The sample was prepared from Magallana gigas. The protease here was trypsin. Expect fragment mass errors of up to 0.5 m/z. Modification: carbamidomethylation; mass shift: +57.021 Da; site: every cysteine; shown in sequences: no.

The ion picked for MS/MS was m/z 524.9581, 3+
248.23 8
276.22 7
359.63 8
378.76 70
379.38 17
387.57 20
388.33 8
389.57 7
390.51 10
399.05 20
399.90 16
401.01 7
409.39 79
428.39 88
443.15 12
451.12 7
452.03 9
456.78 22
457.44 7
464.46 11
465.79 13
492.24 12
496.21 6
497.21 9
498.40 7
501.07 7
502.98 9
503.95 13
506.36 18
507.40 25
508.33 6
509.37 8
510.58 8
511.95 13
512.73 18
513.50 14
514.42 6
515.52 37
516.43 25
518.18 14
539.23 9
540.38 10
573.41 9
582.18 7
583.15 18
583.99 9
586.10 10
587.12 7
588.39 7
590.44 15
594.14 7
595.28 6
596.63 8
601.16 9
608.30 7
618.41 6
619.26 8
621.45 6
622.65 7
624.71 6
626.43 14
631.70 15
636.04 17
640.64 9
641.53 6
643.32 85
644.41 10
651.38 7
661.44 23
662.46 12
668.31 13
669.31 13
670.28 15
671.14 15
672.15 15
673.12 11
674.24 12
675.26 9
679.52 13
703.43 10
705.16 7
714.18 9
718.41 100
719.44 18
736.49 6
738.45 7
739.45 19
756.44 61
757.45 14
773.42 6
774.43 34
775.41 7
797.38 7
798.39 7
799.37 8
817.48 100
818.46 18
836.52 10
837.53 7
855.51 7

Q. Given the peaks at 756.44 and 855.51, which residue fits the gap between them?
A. Gap of 99.07 observed, consistent with residue mass 99.07 for valine (V).

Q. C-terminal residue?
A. That is lysine (K).

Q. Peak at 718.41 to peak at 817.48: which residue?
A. The peaks are 99.07 apart, matching valine (V) with residue mass 99.07.

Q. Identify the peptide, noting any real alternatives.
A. TNISNIIVGANSLEK (high, 99%)

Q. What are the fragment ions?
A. y_2 276.22, y_5 590.44, y_6 661.44, y_7 718.41, y_7(2+) 359.63, y_8 817.48, y_8(2+) 409.39, y_9(2+) 465.79, y_13(2+) 679.52, y_14(2+) 736.49, b_6 643.32, b_7 756.44, b_7(2+) 378.76, b_8 855.51, b_8(2+) 428.39, b_14(2+) 714.18, b_7-H2O 738.45, b_9(2+) or y_9-H2O(2+) 456.78, b_6 M+1 644.41, y_6 M+1 662.46, y_7 M+1 719.44, b_7 M+1 757.45, y_8 M+1 818.46

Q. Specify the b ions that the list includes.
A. b6, b7, b8 and b14.

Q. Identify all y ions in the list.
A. y2, y5, y6, y7, y8, y9, y13 and y14.

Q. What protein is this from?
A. t-SNARE coiled-coil homology domain-containing protein (A0A8W8NCD9), residues 52 to 66 (shared; other genes: 2).

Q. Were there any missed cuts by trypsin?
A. No, none.